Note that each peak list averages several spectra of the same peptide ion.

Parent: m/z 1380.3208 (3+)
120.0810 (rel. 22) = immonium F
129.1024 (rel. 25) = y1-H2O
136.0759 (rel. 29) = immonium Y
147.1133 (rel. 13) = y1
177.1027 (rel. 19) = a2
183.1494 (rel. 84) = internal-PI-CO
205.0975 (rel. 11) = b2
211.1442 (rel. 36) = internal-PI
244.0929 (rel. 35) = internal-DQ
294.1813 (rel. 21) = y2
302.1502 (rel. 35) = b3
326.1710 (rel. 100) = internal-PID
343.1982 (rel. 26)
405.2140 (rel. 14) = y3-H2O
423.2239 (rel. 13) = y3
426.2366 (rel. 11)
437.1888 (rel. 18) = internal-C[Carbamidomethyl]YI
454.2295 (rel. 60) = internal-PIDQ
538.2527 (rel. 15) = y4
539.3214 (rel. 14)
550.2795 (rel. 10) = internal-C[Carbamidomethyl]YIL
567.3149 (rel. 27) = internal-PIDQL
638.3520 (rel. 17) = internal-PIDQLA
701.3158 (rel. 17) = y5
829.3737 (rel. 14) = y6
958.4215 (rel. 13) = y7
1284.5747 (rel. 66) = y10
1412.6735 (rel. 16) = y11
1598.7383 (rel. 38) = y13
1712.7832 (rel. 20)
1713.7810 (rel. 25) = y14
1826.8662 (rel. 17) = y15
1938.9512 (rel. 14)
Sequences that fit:
1) GFPIDQLATDSNYLEVC[Carbamidomethyl]YILLN[Deamidated]GEKPTQEQYDEFK, 0.75
2) GFPIDQLATDSN[Deamidated]YLEVC[Carbamidomethyl]YILLNGEKPTQEQYDEFK, 0.15
Source protein: Citrate synthase (gltA, P0ABH7) | Position in protein: 71-105

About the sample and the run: The analysed material came from Escherichia coli. Ions fragmented via HCD.